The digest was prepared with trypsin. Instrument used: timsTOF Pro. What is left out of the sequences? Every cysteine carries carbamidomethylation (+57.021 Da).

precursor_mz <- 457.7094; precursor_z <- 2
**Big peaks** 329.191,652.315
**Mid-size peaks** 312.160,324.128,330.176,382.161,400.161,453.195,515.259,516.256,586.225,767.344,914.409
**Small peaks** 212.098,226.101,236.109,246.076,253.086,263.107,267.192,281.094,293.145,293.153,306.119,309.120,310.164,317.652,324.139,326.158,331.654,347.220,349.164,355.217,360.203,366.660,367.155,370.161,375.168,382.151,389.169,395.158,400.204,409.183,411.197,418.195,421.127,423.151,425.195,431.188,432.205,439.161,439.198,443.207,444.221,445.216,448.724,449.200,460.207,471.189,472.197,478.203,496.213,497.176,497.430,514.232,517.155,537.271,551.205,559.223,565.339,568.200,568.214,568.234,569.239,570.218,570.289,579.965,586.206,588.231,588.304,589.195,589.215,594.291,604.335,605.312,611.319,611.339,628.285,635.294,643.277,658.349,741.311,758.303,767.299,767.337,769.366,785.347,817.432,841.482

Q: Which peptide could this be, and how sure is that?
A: FDHADPGR
Confidence: 99%
Runners-up: -

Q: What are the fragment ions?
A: 263.11 (b2) | 317.65 (y6-18(2+)) | 324.13 (internal-DHA) | 329.19 (y3) | 375.17 (y7-18(2+)) | 382.15 (b3-18) | 400.16 (b3) | 439.16 (internal-DHAD) | 444.22 (y4) | 449.20 (precursor-17(2+)) | 453.20 (b4-18) | 515.26 (y5) | 568.21 (b5-18) | 586.23 (b5) | 635.29 (y6-17) | 652.32 (y6) | 767.34 (y7) | 914.41 (precursor)

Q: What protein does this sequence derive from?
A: Lipid-A-disaccharide synthase (lpxB, A0A0H3C7X4), residues 178 to 185.

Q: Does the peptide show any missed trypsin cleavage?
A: It has none.

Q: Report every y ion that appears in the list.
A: y3, y4, y5, y6 and y7.